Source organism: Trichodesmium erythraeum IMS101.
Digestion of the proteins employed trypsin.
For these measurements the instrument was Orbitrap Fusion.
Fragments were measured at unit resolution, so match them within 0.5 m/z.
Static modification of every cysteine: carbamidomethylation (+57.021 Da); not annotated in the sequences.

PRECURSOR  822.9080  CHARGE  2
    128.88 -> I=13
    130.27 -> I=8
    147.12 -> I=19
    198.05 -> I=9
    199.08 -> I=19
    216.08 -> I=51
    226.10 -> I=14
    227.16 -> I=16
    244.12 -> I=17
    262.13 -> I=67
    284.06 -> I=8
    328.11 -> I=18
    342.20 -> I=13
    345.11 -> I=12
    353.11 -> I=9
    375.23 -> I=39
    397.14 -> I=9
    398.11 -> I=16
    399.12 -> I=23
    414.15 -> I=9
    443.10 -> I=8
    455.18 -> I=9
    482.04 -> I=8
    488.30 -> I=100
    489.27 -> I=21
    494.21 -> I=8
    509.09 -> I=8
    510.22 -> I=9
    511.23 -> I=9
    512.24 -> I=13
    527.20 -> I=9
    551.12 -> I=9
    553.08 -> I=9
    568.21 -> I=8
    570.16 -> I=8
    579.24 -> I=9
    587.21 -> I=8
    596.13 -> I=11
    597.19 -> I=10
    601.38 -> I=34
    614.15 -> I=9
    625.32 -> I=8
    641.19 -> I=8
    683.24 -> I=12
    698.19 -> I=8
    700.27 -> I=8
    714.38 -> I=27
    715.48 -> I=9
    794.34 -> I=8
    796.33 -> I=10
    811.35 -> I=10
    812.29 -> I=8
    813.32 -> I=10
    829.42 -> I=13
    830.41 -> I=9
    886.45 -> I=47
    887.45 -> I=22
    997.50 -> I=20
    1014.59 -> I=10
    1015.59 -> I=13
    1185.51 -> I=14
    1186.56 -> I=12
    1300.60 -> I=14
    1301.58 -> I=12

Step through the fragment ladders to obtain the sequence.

Precursor at m/z 822.9080 and 2+, hence neutral mass 1643.801 Da.

y fragments, read from the C-terminus, starting with one water and one proton (19.018):
y1 147.12: +128.10 = K/Q
y2 262.13: +115.01 = D
y3 375.23: +113.10 = L/I
y4 488.30: +113.07 = L/I
y5 601.38: +113.08 = L/I
y6 714.38: +113.00 = L/I
y7 829.42: +115.04 = D
y8 886.45: +57.03 = G
y9 1014.59: +128.14 = K/Q
y11 1185.51: +170.92 = perhaps G + N (order unknown)
y12 1300.60: +115.09 = D
Going from the last y ion to the whole peptide (MH+): 344.21 = an unresolved gap

Reading the b ions from the N-terminus, with a proton (1.007) as the start:
b2 216.08: +215.07 = perhaps K/Q + S, or N + T (order unknown)
b3 345.11: +129.03 = E

Partial sequence: <gap 215.07>ED<gap 170.92>(K/Q)GDLLLLD(K/Q). Mass does not tell L from I, so L stands for either.

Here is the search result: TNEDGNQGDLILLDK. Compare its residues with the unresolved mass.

215.07 = TN (calculated 215.091)
170.92 = GN (calculated 171.064)
The peptide's calculated mass is 1643.800 Da.

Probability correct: 99%
Peak annotations: 488.30 [y4], 262.13 [y2], 216.08 [b2], 886.45 [y8], 375.23 [y3], 601.38 [y5], 714.38 [y6], 887.45 [y8 M+1], 489.27 [y4 M+1], 997.50 [y9-NH3], 199.08 [b2-NH3], 147.12 [y1], 328.11 [b3-NH3], 244.12 [y2-H2O], 1300.60 [y12], 1185.51 [y11], 829.42 [y7], 345.11 [b3], 1301.58 [y12 M+1], 1186.56 [y11 M+1], 1014.59 [y9], 614.15 [b6-NH3], 198.05 [b2-H2O], 830.41 [y7 M+1], 443.10 [b4-NH3], 130.27 [y1-NH3]